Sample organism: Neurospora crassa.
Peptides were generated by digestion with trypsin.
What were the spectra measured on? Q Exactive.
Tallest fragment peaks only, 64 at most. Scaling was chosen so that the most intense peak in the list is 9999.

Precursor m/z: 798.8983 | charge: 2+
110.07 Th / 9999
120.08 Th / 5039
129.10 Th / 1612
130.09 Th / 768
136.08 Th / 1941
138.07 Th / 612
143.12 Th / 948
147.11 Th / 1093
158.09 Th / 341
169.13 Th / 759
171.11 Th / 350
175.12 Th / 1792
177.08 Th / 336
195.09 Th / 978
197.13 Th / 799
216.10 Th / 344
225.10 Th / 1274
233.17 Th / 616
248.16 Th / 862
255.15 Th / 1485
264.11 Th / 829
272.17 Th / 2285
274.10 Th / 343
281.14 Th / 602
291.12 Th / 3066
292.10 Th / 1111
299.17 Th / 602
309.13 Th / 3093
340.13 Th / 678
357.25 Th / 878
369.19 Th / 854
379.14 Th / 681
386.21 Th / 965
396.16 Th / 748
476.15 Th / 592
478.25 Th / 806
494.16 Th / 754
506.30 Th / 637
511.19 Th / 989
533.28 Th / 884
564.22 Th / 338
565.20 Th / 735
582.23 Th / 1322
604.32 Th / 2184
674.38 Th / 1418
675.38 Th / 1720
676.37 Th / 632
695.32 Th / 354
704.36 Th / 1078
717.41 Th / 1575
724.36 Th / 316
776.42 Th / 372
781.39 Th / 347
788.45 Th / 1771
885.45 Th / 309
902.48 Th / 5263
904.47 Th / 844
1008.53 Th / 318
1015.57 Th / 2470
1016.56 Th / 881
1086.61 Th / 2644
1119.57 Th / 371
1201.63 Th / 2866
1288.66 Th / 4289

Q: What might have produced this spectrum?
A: NGHSDAINALAFNPR (firm, 99%)

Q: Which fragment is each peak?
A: 110.07 Imm-H, 120.08 Imm-F, 158.09 y1-NH3, 175.12 y1, 195.09 int GH, 225.10 int HS, 255.15 y2-NH3, 272.17 y2, 281.14 a3, 291.12 b3-H2O, 292.10 b3-NH3, 299.17 int AIN, 309.13 b3, 340.13 int HSD, 369.19 y3-NH3, 379.14 b4-NH3, 386.21 y3, 396.16 b4, 494.16 b5-NH3, 511.19 b5, 533.28 y4, 564.22 b6-H2O, 565.20 b6-NH3, 582.23 b6, 604.32 y5, 695.32 b7, 704.36 y13-H2O(2+), 717.41 y6, 788.45 y7, 885.45 y8-NH3, 902.48 y8, 1015.57 y9, 1086.61 y10, 1201.63 y11, 1288.66 y12